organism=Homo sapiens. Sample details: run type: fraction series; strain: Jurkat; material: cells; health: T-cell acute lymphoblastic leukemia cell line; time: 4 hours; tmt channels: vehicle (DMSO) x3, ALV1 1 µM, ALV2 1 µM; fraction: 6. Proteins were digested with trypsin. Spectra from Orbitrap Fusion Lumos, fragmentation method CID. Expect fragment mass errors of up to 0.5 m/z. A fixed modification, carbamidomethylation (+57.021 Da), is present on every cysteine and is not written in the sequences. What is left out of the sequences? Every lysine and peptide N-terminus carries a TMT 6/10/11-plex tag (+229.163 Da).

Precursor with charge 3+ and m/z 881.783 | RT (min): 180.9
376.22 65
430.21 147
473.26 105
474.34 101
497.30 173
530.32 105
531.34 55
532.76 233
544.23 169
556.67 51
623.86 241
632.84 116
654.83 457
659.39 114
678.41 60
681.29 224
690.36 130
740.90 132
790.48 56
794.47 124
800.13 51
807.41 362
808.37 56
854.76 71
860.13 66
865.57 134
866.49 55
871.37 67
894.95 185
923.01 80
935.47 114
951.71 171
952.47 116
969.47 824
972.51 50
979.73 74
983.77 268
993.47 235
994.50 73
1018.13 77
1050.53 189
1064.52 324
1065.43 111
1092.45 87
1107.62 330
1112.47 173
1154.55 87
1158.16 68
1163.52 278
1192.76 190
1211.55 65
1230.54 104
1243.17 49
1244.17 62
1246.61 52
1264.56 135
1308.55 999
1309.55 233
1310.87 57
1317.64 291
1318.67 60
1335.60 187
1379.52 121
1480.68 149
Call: VWYEWAVTAPVCSAIHNPTGR
Assignment confidence: 99%
Molecular formula: C118[13C]4H180N31[15N]O32S | Bond coverage: 15 of 20 | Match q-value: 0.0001 | Residues whose order the peaks leave open: W2-Y3, S13-A14, P18-R21
Explained peaks: 1308.55 -> y12, 654.83 -> y12++, 807.41 -> b4, 1107.62 -> b17++, 1064.52 -> b6, 1317.64 -> b9-H2O, 1163.52 -> b7, 983.77 -> y18++, 993.47 -> b5, 532.76 -> b6++, 1309.55 -> y12 iso1, 681.29 -> y6, 1050.53 -> b16++, 1335.60 -> b9, 497.30 -> b2-H2O, 1112.47 -> y10, 544.23 -> y5, 1480.68 -> y14, 430.21 -> y4, 1264.56 -> b8, 740.90 -> y14++, 690.36 -> y13++, 794.47 -> y7, 1379.52 -> y13, 952.47 -> y9, 632.84 -> b8++, 935.47 -> y9-NH3, 1065.43 -> b6 iso1, 994.50 -> b5 iso1, 1158.16 -> y20++, 1211.55 -> y11, 1318.67 -> b9-H2O iso1, 678.41 -> b3, 808.37 -> b4 iso1, 790.48 -> y15++, 1246.61 -> b8-H2O, 556.67 -> y10++